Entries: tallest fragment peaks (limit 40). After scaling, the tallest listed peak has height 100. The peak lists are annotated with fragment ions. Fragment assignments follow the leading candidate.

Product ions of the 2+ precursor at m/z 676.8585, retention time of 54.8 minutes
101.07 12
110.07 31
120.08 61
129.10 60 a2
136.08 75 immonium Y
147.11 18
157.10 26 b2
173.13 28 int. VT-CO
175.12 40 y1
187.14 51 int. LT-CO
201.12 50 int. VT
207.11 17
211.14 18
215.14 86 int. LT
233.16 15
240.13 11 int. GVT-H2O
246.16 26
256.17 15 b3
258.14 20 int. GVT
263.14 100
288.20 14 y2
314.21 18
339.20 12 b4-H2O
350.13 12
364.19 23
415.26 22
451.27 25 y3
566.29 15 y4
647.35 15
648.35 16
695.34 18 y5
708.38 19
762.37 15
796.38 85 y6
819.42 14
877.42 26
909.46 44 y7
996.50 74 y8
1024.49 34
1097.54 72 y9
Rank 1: VGVTSLTEDYLR, high
Mods: none
Error: +3.0 ppm
Observed mass: 1351.702 Da

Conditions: Sampled organism(s): Maribacter sp. MAR_2009_72. Recorded for this sample: strain: MAR_2009_72 (DSM 29384); material: cells; medium: HaHa_100V with 0.3 g/L casamino acids; treatment: galactose; dose: 2 g/L; time: harvest at OD600 0.25. The peptides come from proteins digested with trypsin. Fragment spectra were generated by HCD and measured on Q Exactive HF.